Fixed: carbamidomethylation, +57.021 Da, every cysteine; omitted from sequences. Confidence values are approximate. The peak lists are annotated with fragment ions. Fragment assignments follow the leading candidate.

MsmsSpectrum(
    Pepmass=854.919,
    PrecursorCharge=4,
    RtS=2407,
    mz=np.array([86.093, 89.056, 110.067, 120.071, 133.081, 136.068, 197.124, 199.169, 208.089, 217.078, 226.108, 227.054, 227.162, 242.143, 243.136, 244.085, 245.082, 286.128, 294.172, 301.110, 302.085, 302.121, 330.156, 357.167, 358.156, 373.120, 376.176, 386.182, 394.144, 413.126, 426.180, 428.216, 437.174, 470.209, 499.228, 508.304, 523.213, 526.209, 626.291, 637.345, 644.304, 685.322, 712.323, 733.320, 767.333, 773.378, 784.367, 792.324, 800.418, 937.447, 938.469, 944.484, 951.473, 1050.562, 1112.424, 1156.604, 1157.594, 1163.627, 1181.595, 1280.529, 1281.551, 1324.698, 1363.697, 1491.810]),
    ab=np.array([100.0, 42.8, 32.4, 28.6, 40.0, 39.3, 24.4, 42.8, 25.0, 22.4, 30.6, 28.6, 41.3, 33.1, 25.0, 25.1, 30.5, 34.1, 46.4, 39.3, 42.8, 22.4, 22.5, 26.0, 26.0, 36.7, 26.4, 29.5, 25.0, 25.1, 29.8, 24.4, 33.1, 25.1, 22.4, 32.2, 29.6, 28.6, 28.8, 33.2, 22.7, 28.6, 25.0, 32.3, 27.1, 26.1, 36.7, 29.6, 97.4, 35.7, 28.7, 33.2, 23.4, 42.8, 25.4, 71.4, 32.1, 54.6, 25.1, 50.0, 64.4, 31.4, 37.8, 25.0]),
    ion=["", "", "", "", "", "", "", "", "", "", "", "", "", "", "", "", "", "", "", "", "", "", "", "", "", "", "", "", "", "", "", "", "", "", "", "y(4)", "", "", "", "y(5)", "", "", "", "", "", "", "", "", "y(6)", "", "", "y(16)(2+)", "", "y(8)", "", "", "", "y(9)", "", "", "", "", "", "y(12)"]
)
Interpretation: ILQDEGIEFVFTHANNPQEALLHYETLFK (confidence 0.90)
Modified residues: none; Molecular formula: C158H234N38O47; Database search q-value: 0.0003; Taxon: Helicobacter pylori; Stretches of unproven order: I1-H13, A14-P17, Q18-A20, L22-H23, T26-K29

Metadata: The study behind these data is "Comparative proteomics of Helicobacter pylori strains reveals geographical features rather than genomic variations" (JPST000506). Cleavage enzyme: trypsin.